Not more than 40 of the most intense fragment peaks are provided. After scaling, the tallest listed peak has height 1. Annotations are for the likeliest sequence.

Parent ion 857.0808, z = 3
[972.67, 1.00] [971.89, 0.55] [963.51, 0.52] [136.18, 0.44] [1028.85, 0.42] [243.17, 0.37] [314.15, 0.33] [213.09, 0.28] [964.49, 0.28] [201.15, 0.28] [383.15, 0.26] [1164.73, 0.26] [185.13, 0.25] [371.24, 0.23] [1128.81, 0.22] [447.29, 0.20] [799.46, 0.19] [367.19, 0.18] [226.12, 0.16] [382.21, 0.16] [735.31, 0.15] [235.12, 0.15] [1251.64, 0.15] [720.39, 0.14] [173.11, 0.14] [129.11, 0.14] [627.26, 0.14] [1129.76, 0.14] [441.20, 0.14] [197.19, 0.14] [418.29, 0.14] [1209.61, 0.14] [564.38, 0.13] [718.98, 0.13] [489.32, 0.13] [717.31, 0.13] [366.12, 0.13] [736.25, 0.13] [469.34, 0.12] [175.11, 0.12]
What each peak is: [(136.18, "immonium Y"), (175.11, "y1"), (226.12, "b2-NH3"), (243.17, "b2"), (314.15, "b3"), (383.15, "b4-H2O"), (418.29, "y3"), (627.26, "b6"), (717.31, "y6-H2O"), (735.31, "y6"), (971.89, "y17^2"), (1028.85, "y18^2"), (1128.81, "y20^2"), (1209.61, "b12")]
Peptide call: NQASLLPGLNSNFSIYDSDDSRR
Certainty: 90%
Modifications: none
Molecular formula: C108H169N33O40
Monoisotopic mass: 2568.2205 Da
Intensity explained: 38%
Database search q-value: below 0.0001
Measured neutral mass: 2568.221 Da

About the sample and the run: The biological source of the sample is Mycolicibacterium smegmatis. Recorded for this sample: material: whole cells; medium: Middlebrook 7H9; time: mid-exponential phase (OD600 0.8); genotype: wild type. Enzyme: trypsin. The instrument was Orbitrap Fusion. Fragment m/z values are accurate only to about 0.5.